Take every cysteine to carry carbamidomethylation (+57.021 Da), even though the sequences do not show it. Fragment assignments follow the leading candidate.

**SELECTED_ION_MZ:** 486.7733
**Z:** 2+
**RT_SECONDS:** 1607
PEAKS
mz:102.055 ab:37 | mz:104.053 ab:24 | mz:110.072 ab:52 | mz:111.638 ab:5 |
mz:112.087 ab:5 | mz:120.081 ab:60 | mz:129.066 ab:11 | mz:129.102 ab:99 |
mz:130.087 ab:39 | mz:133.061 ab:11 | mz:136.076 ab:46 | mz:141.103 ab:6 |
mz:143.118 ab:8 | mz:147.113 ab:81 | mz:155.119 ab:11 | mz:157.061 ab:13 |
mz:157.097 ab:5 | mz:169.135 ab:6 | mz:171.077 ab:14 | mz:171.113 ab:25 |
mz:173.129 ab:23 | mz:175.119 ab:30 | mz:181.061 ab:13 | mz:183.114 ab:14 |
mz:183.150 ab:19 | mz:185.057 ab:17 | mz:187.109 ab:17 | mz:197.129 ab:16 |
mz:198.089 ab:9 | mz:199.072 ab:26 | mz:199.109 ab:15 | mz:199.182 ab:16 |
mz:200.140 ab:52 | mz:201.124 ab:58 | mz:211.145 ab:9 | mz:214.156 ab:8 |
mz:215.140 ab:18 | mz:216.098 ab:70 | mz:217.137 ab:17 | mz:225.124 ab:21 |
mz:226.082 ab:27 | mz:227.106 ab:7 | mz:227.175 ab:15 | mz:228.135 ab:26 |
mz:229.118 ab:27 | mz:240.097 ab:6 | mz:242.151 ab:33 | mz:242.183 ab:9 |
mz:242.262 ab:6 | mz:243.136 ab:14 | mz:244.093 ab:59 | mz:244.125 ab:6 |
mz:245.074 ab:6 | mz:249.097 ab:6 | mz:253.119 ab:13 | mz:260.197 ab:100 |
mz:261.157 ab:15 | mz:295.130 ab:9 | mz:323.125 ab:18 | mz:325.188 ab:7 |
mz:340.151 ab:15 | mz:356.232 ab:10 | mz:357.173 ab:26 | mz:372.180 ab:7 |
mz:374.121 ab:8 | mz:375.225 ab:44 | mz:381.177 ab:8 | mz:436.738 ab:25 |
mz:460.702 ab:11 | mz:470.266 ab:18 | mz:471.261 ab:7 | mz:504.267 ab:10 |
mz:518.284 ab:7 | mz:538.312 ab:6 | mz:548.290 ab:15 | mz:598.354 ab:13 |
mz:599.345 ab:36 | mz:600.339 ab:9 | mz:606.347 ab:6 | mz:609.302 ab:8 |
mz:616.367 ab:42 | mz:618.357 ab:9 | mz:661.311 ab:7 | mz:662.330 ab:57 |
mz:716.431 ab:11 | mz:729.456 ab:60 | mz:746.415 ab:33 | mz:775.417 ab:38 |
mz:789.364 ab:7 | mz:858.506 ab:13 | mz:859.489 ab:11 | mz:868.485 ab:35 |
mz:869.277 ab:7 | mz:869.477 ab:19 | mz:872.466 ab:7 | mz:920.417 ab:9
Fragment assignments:
m/z 147.113: y1+
m/z 260.197: y2+
m/z 375.225: y3+
m/z 616.367: y5+
m/z 729.456: y6+
m/z 244.093: b2+
m/z 129.102: y1-H2O+
m/z 130.087: y1-NH3+
m/z 598.354: y5-H2O+
m/z 599.345: y5-NH3+
m/z 226.082: b2-H2O+
m/z 340.151: b3-NH3+
m/z 216.098: a2+
m/z 102.055: Imm-E
Shortlist:
- NELQIDLK (99%)
Modifications: none; Monoisotopic mass: 971.5288 Da; Explained intensity: 35%; Residues the ladder does not order: N1-E2, Q4-I5

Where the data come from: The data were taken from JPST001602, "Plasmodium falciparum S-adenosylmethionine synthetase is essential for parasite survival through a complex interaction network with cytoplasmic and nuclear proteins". Sample details: organism: Plasmodium falciparum; strain: NF54; extract: streptavidin pull-down of biotinylated proteins; method: nanoLC-MS/MS Orbitrap Exploris 480 DDA positive mode. Protease: trypsin. Peptide fragmentation: HCD.